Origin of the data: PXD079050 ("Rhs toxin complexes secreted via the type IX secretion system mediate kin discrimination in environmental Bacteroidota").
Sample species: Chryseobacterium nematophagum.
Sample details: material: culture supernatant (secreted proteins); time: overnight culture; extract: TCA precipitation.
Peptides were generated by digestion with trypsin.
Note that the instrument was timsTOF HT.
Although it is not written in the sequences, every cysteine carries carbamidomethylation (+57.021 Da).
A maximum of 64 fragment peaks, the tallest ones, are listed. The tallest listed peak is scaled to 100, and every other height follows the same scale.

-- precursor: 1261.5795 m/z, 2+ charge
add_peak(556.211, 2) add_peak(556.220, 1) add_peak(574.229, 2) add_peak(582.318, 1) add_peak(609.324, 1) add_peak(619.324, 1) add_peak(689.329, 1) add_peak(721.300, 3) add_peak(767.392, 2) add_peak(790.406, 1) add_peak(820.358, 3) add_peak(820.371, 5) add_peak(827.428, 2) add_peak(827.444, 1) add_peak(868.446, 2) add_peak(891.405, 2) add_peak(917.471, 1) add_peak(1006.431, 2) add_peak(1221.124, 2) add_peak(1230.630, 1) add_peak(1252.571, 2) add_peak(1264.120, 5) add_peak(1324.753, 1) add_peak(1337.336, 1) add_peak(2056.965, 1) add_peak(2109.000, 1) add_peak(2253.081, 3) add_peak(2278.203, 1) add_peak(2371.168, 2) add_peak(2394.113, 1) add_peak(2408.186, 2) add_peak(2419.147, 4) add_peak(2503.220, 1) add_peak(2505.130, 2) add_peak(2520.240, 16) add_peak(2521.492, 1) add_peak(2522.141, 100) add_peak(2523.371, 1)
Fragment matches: 609.32 -> y5 | 767.39 -> y7 +SA | 868.45 -> y8 +T | 2394.11 -> y23 | 574.23 -> b7 | 721.30 -> b8 +F | 820.37 -> b9 +V | 891.41 -> b10 +A | 1006.43 -> b11 +D | 556.22 -> b7-18 | 1252.57 -> p-18(2+) | 2522.14 -> p
Best match: GAGAMGEFVADADFSEVTSADFLSK 90%
Modified residues: none; Intensity explained: 67%; Backbone bonds with an ion: 9 of 24; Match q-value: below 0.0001; Order not shown by the fragments: G1-A2, G3-E7, A12-V17, S19-A20, D21-K25